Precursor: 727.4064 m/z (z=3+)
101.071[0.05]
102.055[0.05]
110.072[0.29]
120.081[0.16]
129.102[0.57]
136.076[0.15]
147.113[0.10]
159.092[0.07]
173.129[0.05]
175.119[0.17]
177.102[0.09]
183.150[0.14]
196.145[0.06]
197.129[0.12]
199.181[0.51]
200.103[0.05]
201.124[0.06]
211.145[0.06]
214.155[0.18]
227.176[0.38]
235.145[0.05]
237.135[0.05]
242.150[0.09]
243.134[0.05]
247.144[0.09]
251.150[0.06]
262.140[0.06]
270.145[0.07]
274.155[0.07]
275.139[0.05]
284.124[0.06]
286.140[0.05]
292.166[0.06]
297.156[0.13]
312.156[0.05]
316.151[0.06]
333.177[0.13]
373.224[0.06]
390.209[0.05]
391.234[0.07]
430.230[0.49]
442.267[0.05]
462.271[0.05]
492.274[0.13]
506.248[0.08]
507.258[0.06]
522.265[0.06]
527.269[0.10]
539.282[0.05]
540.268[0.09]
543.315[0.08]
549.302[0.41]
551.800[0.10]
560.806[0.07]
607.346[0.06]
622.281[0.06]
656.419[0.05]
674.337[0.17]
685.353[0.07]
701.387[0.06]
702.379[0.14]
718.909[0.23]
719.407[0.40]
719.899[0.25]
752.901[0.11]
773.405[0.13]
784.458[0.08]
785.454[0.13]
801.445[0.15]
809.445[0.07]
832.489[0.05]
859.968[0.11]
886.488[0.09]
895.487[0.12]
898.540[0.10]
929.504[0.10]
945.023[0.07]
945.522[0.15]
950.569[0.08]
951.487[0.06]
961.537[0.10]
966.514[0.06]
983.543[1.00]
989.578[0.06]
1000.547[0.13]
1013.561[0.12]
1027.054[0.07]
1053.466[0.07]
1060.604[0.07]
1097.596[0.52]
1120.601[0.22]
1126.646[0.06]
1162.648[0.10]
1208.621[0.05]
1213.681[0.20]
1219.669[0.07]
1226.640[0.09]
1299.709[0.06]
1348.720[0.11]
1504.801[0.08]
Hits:
1) KYVATLGVEVHPLVFHTNR: 0.99
Mods: none
Elemental formula: C101H158N28O26
Monoisotopic mass: 2179.1902 Da
Intensity explained: 35%
Bonds covered: 15 of 18
Neutral mass: 2179.197 Da
Order not fixed by the main ion series: K1-Y2, G7-V8, T17-N18
Fragment annotation:
175.119: y1
390.209: y3
527.269: y4
674.337: y5
773.405: y6
886.488: y7
983.543: y8
492.274: y8++
1120.601: y9
560.806: y9++
1219.669: y10
1348.720: y11
1504.801: y13
752.901: y13++
809.445: y14++
859.968: y15++
895.487: y16++
945.023: y17++
292.166: b2
391.234: b3
462.271: b4
832.489: b8
961.537: b9
1060.604: b10
966.514: y8-NH3
551.800: y9-H2O++
274.155: b2-H2O
275.139: b2-NH3
373.224: b3-H2O
286.140: int GVE
102.055: imm(E)
110.072: imm(H)
120.081: imm(F)
136.076: imm(Y)
945.522: y17++ M+1
Likely also present: QLSLDINKLPGEK (2+, m/z 727.91): y1 147.113, b2 242.150, y3 333.177, y4 430.230, b4 442.267, y5 543.315, y7 785.454, y8 898.540, y9 1013.561, y10 1126.646, y11 1213.681

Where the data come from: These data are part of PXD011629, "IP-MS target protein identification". Sample details: material: SDS-PAGE gel band of immunoprecipitate; treatment: immunoprecipitation with monoclonal antibody; extract: antibody pull-down, in-gel digest. Proteins were proteolysed with trypsin. Spectra were acquired by HCD fragmentation.